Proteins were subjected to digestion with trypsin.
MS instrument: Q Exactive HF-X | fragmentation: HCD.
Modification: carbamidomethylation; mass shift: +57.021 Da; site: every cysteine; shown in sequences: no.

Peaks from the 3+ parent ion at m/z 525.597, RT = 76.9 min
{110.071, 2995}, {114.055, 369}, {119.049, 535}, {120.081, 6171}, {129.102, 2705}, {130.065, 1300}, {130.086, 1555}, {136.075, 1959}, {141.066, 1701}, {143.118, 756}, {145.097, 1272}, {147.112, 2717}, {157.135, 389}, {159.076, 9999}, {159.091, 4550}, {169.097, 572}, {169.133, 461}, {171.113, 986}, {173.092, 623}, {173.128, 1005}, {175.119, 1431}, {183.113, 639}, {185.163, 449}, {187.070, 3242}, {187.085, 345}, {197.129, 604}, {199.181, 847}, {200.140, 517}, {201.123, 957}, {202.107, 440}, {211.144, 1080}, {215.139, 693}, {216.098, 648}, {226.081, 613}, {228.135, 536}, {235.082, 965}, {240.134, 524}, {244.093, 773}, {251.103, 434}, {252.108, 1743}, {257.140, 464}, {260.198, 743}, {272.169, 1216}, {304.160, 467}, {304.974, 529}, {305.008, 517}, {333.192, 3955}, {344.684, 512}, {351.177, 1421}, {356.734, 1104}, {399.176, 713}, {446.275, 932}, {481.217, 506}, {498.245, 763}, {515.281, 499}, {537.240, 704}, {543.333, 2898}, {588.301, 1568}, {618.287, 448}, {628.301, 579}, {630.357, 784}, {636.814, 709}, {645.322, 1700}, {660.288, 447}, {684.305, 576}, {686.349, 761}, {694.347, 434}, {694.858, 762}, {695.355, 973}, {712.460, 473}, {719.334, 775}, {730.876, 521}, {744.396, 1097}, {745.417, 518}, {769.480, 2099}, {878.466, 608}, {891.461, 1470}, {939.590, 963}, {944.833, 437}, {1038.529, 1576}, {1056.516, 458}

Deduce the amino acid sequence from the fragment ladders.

The 3+ precursor ion, m/z 525.597, has neutral mass 1573.769 Da.

Stepping through the y ions from the C-terminus, beginning from water plus a proton (19.018):
y1 147.112: +128.094 = K
y2 333.192: +186.080 = W
y3 446.275: +113.083 = L/I
y4 543.333: +97.058 = P
y5 630.357: +87.024 = S
y6 744.396: +114.039 = N
y7 891.461: +147.065 = F
y8 1038.529: +147.068 = F
From the end of the y ladder to the whole peptide (MH+): 536.25 = an unread stretch

The b series is read from the N-terminus and starts from a proton (1.007):
b(n) 187.070: +186.063 = a gap that may be W, or A + D, or E + G (this step gives no order)
b(n) 537.240: +350.170 = an unread stretch
b(n) 684.305: +147.065 = F

Sequence with mass gaps: [186.063 Da][350.170 Da]FFNSPLWK. Each L may be isoleucine.

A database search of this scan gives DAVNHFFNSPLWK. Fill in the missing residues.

186.063 = DA (calculated 186.064)
350.170 = VNH (calculated 350.170)
The whole peptide comes to 1573.768 Da, against 1573.769 measured.

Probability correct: 99%
Peak assignments: 110.07 = immonium H | 120.08 = immonium F | 129.10 = y1-H2O | 130.09 = y1-NH3 | 143.12 = int(AV-CO) | 147.11 = y1 | 159.08 = a2 | 159.09 = immonium W | 171.11 = int(AV) | 187.07 = b2 | 211.14 = int(PL) | 252.11 = int(NH) | 272.17 = y4 2+ | 333.19 = y2 | 351.18 = int(VNH) | 399.18 = int(NHF) | 446.28 = y3 | 498.25 = int(VNHF) | 537.24 = b5 | 543.33 = y4 | 588.30 = y9 2+ | 630.36 = y5 | 636.81 = y10-NH3 2+ | 645.32 = y10 2+ | 684.31 = b6 | 686.35 = y11-NH3 2+ | 694.86 = y11 2+ | 695.36 = y11 2+ iso1 | 744.40 = y6 | 891.46 = y7 | 1038.53 = y8